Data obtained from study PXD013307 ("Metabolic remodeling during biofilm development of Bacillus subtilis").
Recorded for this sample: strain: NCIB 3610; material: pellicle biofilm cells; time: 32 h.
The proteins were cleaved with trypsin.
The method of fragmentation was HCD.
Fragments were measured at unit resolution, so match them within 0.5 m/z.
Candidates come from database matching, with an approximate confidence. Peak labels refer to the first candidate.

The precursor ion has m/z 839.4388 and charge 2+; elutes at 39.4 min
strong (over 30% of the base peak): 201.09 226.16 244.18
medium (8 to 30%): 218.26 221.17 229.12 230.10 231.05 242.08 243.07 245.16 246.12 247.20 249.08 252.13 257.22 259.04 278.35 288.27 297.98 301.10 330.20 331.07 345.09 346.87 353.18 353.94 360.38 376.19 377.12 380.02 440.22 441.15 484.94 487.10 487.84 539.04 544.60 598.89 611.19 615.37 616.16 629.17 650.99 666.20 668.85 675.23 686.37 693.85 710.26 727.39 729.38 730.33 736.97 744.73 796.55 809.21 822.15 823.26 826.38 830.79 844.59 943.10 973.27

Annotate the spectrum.
244.18 -> y2, 345.09 -> y3, 686.37 -> y6, 201.09 -> b2, 330.20 -> b3, 226.16 -> y2-H2O, 440.22 -> y4-H2O

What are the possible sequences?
{"SIEFNDGTKLDLTPK": "99%"}

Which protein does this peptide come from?
Penicillin-binding protein 1A/1B (ponA, P39793), residues 520 to 534.